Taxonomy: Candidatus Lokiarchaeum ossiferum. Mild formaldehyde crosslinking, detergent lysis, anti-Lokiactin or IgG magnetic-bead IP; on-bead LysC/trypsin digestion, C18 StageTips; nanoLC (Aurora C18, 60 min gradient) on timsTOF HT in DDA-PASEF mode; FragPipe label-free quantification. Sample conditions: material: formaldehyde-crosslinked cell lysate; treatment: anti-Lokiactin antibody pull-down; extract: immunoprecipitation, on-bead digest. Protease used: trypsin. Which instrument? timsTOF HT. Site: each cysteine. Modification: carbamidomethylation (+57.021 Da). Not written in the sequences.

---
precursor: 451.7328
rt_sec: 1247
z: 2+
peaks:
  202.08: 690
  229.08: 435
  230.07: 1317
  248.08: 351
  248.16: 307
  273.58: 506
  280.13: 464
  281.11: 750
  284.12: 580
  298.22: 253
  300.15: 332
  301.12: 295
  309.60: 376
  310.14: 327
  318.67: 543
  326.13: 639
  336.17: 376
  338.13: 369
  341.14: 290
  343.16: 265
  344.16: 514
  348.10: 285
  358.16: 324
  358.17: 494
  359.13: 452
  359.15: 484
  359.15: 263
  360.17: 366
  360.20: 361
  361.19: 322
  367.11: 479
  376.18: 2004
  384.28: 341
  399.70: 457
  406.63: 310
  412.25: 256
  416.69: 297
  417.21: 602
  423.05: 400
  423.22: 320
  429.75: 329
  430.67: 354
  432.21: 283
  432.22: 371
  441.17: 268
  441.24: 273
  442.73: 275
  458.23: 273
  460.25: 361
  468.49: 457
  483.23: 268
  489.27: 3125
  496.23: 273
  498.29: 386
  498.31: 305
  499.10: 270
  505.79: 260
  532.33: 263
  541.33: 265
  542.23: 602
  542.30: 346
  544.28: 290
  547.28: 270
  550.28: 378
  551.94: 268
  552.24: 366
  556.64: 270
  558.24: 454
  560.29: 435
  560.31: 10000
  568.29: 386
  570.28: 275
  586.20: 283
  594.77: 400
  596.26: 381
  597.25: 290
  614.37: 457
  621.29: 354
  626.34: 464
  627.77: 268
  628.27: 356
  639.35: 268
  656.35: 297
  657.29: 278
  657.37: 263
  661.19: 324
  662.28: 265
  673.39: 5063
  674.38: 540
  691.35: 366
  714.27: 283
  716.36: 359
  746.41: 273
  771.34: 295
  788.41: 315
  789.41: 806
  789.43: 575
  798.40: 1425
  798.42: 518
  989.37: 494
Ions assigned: {"y3": 376.18, "y4": 489.27, "y5": 560.31, "y6": 673.39, "y7": 788.41, "b3": 343.16, "y3-H2O": 358.17, "y3-NH3": 359.15, "b3-NH3": 326.13, "p-H2O²⁺": 442.73, "int. IAIN": 412.25}
Matches:
1. NDIAINDK (prob. 98%)
PTMs: none; Chemical formula: C37H63N11O15; Monoisotopic mass: 901.4505 Da; Intensity explained: 39%; Bonds covered: 5 of 7; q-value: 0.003; Stretches of unproven order: N6-K8